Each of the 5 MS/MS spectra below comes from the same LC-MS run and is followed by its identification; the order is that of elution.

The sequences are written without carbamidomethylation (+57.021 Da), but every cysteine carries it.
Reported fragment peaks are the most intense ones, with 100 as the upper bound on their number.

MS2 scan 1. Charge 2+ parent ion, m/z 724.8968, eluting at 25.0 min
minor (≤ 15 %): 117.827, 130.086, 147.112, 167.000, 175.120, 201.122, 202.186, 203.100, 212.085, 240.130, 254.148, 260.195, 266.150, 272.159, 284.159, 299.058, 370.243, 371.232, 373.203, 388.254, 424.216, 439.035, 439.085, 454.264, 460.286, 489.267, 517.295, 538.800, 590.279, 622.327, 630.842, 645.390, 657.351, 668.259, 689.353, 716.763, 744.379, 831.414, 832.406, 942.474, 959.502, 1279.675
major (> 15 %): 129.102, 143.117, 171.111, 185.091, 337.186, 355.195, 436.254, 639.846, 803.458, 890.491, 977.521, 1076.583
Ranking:
1) AVTTVSSGTKEQIK (confidence 99%)
Chemical formula: C61H109N17O23; Theoretical neutral mass: 1447.7882 Da; Cleavages seen: 11 of 13; Protein match: Aminoacyl tRNA synthase complex-interacting multifunctional protein 1 (AIMP1, Q12904)
Fragment matches: y1 at 147.112, y2 at 260.195, y3 at 388.254, y4 at 517.295, y5 at 645.390, y7 at 803.458, y8 at 890.491, y9 at 977.521, y9++ at 489.267, y10 at 1076.583, y10++ at 538.800, y12++ at 639.846, b2 at 171.111, b3 at 272.159, b4 at 373.203, y1-H2O at 129.102, y1-NH3 at 130.086, y3-H2O at 370.243, y3-NH3 at 371.232, y9-H2O at 959.502, y12-H2O++ at 630.842, b3-H2O at 254.148, b4-H2O at 355.195, b5-H2O at 454.264, a2 at 143.117, internal-TT-H2O at 185.091, internal-VT at 201.122, internal-TT at 203.100

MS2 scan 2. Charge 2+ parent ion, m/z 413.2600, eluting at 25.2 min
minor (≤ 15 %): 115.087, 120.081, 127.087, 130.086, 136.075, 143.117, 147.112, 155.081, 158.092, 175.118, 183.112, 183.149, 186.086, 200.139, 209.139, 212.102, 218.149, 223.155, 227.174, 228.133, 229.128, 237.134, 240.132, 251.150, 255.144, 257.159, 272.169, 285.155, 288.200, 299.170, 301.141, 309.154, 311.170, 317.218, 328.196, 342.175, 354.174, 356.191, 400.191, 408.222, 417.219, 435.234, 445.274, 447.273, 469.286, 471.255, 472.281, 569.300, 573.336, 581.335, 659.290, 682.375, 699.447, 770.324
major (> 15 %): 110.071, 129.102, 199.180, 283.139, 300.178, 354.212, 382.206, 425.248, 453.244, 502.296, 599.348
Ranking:
1) IIPGGAVAK (confidence 99%)
Chemical formula: C38H68N10O10; Theoretical neutral mass: 824.5120 Da; Cleavages seen: 6 of 8; Protein match: Lysine--tRNA ligase (KARS1, Q15046)
Fragment matches: y1 at 147.112, y2 at 218.149, y3 at 317.218, y5 at 445.274, y6 at 502.296, y7 at 599.348, y7++ at 300.178, b2 at 227.174, y1-H2O at 129.102, y1-NH3 at 130.086, y2-H2O at 200.139, a2 at 199.180, internal-PG-CO at 127.087, internal-PG at 155.081, internal-GGA at 186.086, internal-PGG at 212.102, internal-GAV at 228.133, internal-PGGA at 283.139, internal-GGAV at 285.155, internal-GAVA at 299.170, internal-PGGAV at 382.206, internal-PGGAVA at 453.244

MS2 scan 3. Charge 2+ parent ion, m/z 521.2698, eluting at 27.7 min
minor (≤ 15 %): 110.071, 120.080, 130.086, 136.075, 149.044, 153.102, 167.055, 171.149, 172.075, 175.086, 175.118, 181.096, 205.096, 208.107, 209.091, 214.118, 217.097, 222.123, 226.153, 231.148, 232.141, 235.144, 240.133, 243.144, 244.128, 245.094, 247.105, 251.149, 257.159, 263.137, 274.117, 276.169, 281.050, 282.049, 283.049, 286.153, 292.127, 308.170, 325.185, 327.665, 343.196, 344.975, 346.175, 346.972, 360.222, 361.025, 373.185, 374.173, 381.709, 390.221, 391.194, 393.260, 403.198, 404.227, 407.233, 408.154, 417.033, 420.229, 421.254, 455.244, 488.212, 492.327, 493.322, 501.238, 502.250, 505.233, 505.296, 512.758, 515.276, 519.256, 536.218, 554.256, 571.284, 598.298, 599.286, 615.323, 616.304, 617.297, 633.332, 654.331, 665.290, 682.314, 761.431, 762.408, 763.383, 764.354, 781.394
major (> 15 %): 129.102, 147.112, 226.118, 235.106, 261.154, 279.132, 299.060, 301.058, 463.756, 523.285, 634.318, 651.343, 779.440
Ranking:
1) DFKQYVNK (confidence 99%)
Chemical formula: C48H72N12O14; Theoretical neutral mass: 1040.5291 Da; Cleavages seen: 7 of 7; Protein match: Bifunctional glutamate/proline--tRNA ligase (EPRS1, P07814)
Fragment matches: y1 at 147.112, y2 at 261.154, y3 at 360.222, y4 at 523.285, y5 at 651.343, y6 at 779.440, y6++ at 390.221, y7++ at 463.756, b3 at 391.194, b4 at 519.256, b5 at 682.314, y1-H2O at 129.102, y1-NH3 at 130.086, y2-H2O at 243.144, y2-NH3 at 244.128, y3-NH3 at 343.196, y5-NH3 at 634.318, y6-NH3 at 762.408, y6-NH3++ at 381.709, y7-NH3++ at 455.244, b2-H2O at 245.094, b3-H2O at 373.185, b3-NH3 at 374.173, b4-H2O at 501.238, b5-NH3 at 665.290, b6-NH3 at 764.354, a2 at 235.106, precursor-NH3++ at 512.758, internal-VN at 214.118, internal-YV-CO at 235.144, internal-KQ at 257.159, internal-YV at 263.137, internal-FK at 276.169, internal-QY at 292.127, internal-FKQ at 404.227, Imm-F at 120.080, Imm-Y at 136.075

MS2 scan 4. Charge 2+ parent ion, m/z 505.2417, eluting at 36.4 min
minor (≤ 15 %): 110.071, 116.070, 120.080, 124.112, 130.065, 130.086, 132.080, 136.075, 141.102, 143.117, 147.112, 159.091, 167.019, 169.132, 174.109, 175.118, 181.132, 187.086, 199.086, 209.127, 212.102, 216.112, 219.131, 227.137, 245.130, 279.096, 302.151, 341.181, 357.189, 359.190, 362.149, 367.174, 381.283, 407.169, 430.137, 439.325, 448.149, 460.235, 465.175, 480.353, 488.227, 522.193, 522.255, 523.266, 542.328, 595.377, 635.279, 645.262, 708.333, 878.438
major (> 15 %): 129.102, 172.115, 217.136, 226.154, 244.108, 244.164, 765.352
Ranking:
1) MIGWYDPK (confidence 99%)
Chemical formula: C48H68N10O12S; Theoretical neutral mass: 1008.4739 Da; Cleavages seen: 7 of 7; Protein match: Arginine--tRNA ligase, cytoplasmic (RARS1, P54136)
Fragment matches: y1 at 147.112, y2 at 244.164, y3 at 359.190, y4 at 522.255, y5 at 708.333, y6 at 765.352, y7 at 878.438, b2 at 245.130, b3 at 302.151, b4 at 488.227, y1-H2O at 129.102, y1-NH3 at 130.086, y2-H2O at 226.154, y2-NH3 at 227.137, y3-H2O at 341.181, a2 at 217.136, a4 at 460.235, internal-GW-CO at 216.112, internal-GW at 244.108, internal-YD at 279.096, internal-IGW at 357.189, internal-GWY at 407.169, internal-WYD at 465.175, internal-GWYD at 522.193, Imm-Y at 136.075, Imm-W at 159.091

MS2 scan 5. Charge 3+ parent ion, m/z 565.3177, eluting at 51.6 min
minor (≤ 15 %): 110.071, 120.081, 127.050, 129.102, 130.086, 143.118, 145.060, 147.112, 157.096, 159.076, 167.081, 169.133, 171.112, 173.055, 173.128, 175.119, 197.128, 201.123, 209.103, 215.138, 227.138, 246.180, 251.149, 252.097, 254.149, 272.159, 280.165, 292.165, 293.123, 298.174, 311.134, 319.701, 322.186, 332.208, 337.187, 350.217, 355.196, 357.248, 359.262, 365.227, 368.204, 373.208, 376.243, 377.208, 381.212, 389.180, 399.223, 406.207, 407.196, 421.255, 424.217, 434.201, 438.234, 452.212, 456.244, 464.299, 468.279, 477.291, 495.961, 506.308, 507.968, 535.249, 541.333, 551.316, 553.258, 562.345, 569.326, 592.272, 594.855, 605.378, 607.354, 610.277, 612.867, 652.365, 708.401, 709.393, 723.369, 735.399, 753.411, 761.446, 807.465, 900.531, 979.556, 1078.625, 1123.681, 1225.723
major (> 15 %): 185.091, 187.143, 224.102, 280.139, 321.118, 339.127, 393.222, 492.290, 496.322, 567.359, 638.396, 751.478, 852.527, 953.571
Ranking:
1) N[Deamidated]GPSLTGLTTIAAHLVK (confidence 99%)
Chemical formula: C75H128N20O24; Theoretical neutral mass: 1692.9410 Da; Cleavages seen: 12 of 16; Protein match: Eukaryotic translation elongation factor 1 epsilon-1 (EEF1E1, O43324)
Fragment matches: y1 at 147.112, y2 at 246.180, y3 at 359.262, y4 at 496.322, y5 at 567.359, y6 at 638.396, y6++ at 319.701, y7 at 751.478, y7++ at 376.243, y8 at 852.527, y9 at 953.571, y9++ at 477.291, y11 at 1123.681, y11++ at 562.345, y12++ at 612.867, y15++ at 761.446, y15+++ at 507.968, b2 at 173.055, y1-H2O at 129.102, y1-NH3 at 130.086, b3-H2O at 252.097, b4-H2O at 339.127, b5-H2O at 452.212, b6-H2O at 553.258, b7-H2O at 610.277, b8-H2O at 723.369, a2 at 145.060, internal-GL-CO at 143.118, internal-PS-CO at 157.096, internal-TG at 159.076, internal-PS-H2O at 167.081, internal-GL at 171.112, internal-SL-CO at 173.128, internal-PS at 185.091, internal-LT-CO at 187.143, internal-LT-H2O at 197.128, internal-SL at 201.123, internal-AH at 209.103, internal-LT at 215.138, internal-HL at 251.149, internal-LTG-H2O at 254.149, internal-LTG at 272.159, internal-AAH at 280.139, internal-PSL-H2O at 280.165, internal-PSL at 298.174, internal-AHL at 322.186, internal-HLV at 350.217, internal-GPSL at 355.196, internal-TGLT at 373.208, internal-IAAH at 393.222, internal-PSLT at 399.223, internal-AHLV at 421.255, internal-PSLTG at 456.244, internal-PSLTGL at 569.326, Imm-H at 110.071

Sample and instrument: Source species: Homo sapiens. Note that fragmentation was by HCD.